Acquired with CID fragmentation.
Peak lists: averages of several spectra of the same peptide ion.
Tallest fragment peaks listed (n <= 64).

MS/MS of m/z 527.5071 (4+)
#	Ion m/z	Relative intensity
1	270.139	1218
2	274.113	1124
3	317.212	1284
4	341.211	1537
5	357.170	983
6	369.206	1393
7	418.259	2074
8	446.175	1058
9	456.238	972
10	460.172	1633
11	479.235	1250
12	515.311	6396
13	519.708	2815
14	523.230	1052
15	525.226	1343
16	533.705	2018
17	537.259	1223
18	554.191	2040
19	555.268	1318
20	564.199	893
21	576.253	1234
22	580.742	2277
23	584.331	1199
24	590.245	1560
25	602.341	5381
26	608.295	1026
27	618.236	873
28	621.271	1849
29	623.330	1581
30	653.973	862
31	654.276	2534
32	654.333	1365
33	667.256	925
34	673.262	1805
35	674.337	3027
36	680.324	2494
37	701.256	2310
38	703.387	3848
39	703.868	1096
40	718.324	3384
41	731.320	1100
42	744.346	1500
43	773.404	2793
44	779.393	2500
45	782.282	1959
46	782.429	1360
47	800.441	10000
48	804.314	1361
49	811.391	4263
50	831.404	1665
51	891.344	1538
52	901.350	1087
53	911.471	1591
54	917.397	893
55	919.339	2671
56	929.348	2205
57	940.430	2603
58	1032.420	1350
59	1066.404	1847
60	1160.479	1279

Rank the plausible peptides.
- FDWDHPMHLQPTSPTAVK, confident

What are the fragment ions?
270.139 [internal PTA], 317.212 [y3], 357.170 [internal SPTA], 369.206 [internal PTAV], 418.259 [y4], 456.238 [y9-NH3 2+], 479.235 [internal PMHL], 515.311 [y5], 533.705 [b8 2+], 554.191 [internal DWDH], 555.268 [internal PTSPTA], 564.199 [b4], 584.331 [y6-H2O], 590.245 [b9 2+], 602.341 [y6], 621.271 [b16 3+], 653.973 [y17 3+], 654.276 [b10 2+], 673.262 [a5], 701.256 [b5], 703.387 [y7], 703.868 [y13 2+], 782.429 [y8-H2O], 800.441 [y8], 901.350 [a7], 911.471 [y9-NH3], 929.348 [b7], 1066.404 [b8]

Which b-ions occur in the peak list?
b4, b5, b7, b8, b9, b10 and b16.

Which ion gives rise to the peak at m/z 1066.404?
m/z 1066.404 is b8: the first 8 residues (FDWDHPMH), charge 1+.

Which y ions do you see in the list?
y3, y4, y5, y6, y7, y8, y13 and y17.